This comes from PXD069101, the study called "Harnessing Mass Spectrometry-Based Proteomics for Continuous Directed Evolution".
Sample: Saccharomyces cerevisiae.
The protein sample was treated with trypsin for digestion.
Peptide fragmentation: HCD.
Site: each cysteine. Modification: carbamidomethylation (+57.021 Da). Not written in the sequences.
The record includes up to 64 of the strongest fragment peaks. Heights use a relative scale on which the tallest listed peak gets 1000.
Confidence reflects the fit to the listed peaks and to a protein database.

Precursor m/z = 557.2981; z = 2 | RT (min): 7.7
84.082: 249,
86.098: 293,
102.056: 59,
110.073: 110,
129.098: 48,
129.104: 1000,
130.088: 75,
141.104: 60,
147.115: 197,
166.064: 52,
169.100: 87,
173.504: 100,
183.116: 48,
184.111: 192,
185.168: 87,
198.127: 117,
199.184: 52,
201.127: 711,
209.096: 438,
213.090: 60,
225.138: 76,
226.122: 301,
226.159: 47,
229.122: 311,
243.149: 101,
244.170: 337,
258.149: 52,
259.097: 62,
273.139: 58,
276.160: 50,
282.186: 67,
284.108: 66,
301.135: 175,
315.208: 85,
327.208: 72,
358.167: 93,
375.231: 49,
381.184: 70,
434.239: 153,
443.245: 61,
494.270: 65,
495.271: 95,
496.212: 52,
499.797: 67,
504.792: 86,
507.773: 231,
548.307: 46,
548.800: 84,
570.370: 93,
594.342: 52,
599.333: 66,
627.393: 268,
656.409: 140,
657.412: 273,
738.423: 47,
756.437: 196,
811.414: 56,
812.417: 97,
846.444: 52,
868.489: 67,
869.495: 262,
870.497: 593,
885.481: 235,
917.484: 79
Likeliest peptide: DLEEGPTKPK - almost certain
PTMs: none; Error: +9.2 ppm; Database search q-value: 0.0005; Source protein: Peptidyl-prolyl cis-trans isomerase (FPR3, P38911); Observed mass: 1112.582 Da; Stretches of unproven order: D1-L2, P6-K8
Peak labels:
  84.082 Imm-K-NH3
  86.098 Imm-L/I
  102.056 Imm-E
  129.104 y1-H2O
  130.088 y1-NH3
  147.115 y1
  201.127 a2
  226.159 y2-H2O
  229.122 b2
  244.170 y2
  327.208 internal PTK
  358.167 b3
  434.239 y8-H2O(2+)
  443.245 y8(2+)
  570.370 y5
  627.393 y6
  738.423 y7-H2O
  756.437 y7
  885.481 y8